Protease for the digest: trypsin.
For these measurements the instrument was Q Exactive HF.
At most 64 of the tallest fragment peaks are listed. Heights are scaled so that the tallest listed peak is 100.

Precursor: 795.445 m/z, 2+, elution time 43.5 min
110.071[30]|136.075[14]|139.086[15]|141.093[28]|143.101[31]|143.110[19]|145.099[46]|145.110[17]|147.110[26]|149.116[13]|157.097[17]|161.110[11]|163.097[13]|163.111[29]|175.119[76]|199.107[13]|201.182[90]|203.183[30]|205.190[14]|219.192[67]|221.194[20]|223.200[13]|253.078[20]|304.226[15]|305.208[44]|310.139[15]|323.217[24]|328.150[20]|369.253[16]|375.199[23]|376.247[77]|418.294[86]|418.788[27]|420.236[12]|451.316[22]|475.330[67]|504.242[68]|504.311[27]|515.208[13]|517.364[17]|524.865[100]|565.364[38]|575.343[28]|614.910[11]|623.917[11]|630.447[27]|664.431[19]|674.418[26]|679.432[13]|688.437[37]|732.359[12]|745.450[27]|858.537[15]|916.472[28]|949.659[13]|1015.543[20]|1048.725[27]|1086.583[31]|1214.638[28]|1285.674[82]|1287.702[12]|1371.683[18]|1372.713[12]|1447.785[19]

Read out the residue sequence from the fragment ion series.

The precursor ion at m/z 795.445 carries charge 2+, so its neutral mass is 1588.875 Da.

For the y series, read from the C-terminus and start from water plus a proton (19.018):
y1 175.119: +156.101 = R
y3 375.199: +200.080 = a gap (could be A + E, in either order)
y4 504.242: +129.043 = E
y6 732.359: +228.117 = a gap (could be D + L/I, or E + V, in either order)
y8 916.472: +184.113 = a gap (could be A + L/I, in either order)
y9 1015.543: +99.071 = V
y10 1086.583: +71.040 = A
y11 1214.638: +128.055 = Q
Difference between MH+ and the last y ion: 375.24 = A with the terminal +304.21

b ions read from the N-terminal end; the starting point is a proton (1.007):
b1 376.247: +375.240 = A with the terminal +304.21
b2 504.311: +128.064 = Q
b3 575.343: +71.032 = A
b4 674.418: +99.075 = V
b5 745.450: +71.032 = A
b6 858.537: +113.087 = L/I

These steps get as far as (itraq8)-AQAVAL{228.117}E{200.080}R, leaving the gaps open. Each L may be isoleucine.

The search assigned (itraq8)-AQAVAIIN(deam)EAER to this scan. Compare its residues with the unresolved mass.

IN(deam) weighs 228.111, for the gap of 228.117.
AE weighs 200.080, for the gap of 200.080.
Its calculated mass is 1588.873 Da, and the precursor gives 1588.875.

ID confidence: 0.99
Fragment matches:
- y1, 175.119
- y3, 375.199
- y4, 504.242
- y6, 732.359
- y8, 916.472
- y9, 1015.543
- y10, 1086.583
- y11, 1214.638
- b1, 376.247
- b2, 504.311
- b3, 575.343
- b4, 674.418
- b5, 745.450
- b6, 858.537